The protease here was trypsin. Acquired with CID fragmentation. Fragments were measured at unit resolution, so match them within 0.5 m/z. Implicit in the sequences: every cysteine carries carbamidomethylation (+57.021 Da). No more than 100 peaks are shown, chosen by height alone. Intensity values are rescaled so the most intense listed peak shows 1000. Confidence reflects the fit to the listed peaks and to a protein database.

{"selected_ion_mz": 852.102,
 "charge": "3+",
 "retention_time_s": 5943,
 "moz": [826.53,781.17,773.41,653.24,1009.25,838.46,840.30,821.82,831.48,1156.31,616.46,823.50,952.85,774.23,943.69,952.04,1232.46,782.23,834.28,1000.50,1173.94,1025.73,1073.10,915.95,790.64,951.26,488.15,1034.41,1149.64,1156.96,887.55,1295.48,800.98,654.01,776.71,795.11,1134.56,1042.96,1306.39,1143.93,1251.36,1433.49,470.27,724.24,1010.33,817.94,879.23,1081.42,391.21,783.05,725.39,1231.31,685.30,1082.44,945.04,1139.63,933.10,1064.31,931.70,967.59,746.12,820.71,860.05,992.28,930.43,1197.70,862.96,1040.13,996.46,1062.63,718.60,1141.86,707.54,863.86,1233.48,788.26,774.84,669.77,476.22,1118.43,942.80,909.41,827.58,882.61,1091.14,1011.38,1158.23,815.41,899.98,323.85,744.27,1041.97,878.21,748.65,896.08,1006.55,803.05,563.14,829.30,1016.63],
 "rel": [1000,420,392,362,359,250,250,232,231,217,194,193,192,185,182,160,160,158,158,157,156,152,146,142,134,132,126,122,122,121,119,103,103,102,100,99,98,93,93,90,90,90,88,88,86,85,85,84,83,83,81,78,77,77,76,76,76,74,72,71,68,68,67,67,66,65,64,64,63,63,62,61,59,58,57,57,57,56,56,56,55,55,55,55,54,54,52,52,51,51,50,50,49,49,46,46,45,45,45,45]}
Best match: TGVTEPCIFLISNLDLGAFDFPK
Reliability: 90%
Other contenders: n/a
Matched intensity: 29%; Observed mass: 2553.284 Da; Order taken from the database: T1-E5, P6-L10, S12-L14, D15-L16, F19-F21, P22-K23
Ions assigned: 653.24 y5 | 724.24 y6 | 781.17 y7 | 1009.25 y9 | 1034.41 y18^2+ | 488.15 b5 | 1118.43 b10 | 616.46 b11^2+ | 773.41 b14^2+ | 887.55 b16^2+ | 915.95 b17^2+ | 951.26 b18^2+ | 1156.31 b21^2+ | 992.28 y9-NH3 | 821.82 b15-H2O^2+ | 391.21 y3 or y7^2+ | 782.23 y7 13C | 1010.33 y9 13C